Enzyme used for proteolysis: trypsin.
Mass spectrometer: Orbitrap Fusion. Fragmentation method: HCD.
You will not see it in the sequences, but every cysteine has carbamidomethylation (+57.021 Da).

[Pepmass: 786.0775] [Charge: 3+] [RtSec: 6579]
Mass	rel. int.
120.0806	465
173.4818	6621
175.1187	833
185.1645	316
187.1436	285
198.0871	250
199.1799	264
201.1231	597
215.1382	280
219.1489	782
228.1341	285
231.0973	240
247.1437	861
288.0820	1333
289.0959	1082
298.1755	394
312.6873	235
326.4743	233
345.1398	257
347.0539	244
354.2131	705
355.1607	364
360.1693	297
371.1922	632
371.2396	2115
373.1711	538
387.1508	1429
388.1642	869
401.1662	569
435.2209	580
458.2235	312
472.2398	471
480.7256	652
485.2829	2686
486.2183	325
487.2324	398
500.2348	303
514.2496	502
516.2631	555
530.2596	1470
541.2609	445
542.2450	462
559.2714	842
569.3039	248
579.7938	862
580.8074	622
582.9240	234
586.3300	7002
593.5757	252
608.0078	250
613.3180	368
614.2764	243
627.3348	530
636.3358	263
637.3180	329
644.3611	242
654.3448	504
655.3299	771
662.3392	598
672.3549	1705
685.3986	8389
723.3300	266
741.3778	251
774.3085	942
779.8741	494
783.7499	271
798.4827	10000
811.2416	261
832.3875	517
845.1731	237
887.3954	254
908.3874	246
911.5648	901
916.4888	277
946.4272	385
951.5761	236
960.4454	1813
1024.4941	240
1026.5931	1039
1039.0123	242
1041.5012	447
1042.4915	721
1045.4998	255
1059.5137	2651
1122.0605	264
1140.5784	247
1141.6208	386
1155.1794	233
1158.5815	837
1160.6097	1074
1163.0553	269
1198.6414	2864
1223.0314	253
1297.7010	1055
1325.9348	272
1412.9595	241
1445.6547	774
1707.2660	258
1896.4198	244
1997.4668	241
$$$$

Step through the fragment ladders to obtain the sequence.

At charge 3+, a precursor m/z of 786.0775 gives a neutral mass of 2355.211 Da.

With water plus a proton (19.018) as the starting point, the y ladder from the C-terminus reads:
y1 175.1187: +156.1009 = R
y3 371.2396: +196.1209 = a gap that could be P + V
y4 485.2829: +114.0433 = N
y5 586.3300: +101.0471 = T
y6 685.3986: +99.0686 = V
y7 798.4827: +113.0841 = L/I
y8 911.5648: +113.0821 = L/I
y9 1026.5931: +115.0283 = D
y10 1141.6208: +115.0277 = D
y11 1198.6414: +57.0206 = G
y12 1297.7010: +99.0596 = V
Between the last y ion and the whole peptide (MH+): 1058.52 = unidentified residues

b series (read from the N-terminus; start 1.007, a proton):
b2 215.1382: +214.1309 = a gap that could be L/I + T
b(n) 559.2714: +344.1332 = unidentified residues
b(n) 672.3549: +113.0835 = L/I
b(n) 832.3875: +160.0326 = C(+57.02)
b(n) 960.4454: +128.0579 = Q
b(n) 1059.5137: +99.0683 = V
b(n) 1158.5815: +99.0678 = V
b(n) 1445.6547: +287.0732 = unidentified residues

Result: {214.1309}{344.1332}LCQVVGDDLLVTN{196.1209}R, incomplete where a mass is shown. Any L could be I.

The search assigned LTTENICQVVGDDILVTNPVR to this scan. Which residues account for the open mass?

214.1309 Da is LT, whose residues add up to 214.132.
344.1332 Da is TEN, whose residues add up to 344.133.
196.1209 Da is PV, whose residues add up to 196.121.
The peptide's calculated mass is 2355.210 Da.

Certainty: confident
Labelled peaks: 175.12 y1, 187.14 a2, 201.12 internal VT, 215.14 b2, 228.13 internal NI, 231.10 internal TE, 288.08 internal GDD, 289.10 internal CQ, 298.18 b3-H2O, 345.14 internal TEN, 354.21 y3-NH3, 371.19 internal VVGD, 371.24 y3, 387.15 internal VGDD, 388.16 internal NIC, 401.17 internal GDDI, 458.22 internal TENI, 485.28 y4, 487.23 internal CQVV, 541.26 b5-H2O, 542.25 b5-NH3, 559.27 b5, 569.30 y5-NH3, 586.33 y5, 644.36 a6, 654.34 b6-H2O, 655.33 b6-NH3, 672.35 b6, 685.40 y6, 798.48 y7, 832.39 b7, 911.56 y8, 960.45 b8, 1026.59 y9, 1041.50 b9-H2O, 1042.49 b9-NH3, 1059.51 b9, 1122.06 y20++, 1140.58 b10-H2O, 1141.62 y10, 1158.58 b10, 1198.64 y11, 1297.70 y12, 1445.65 b13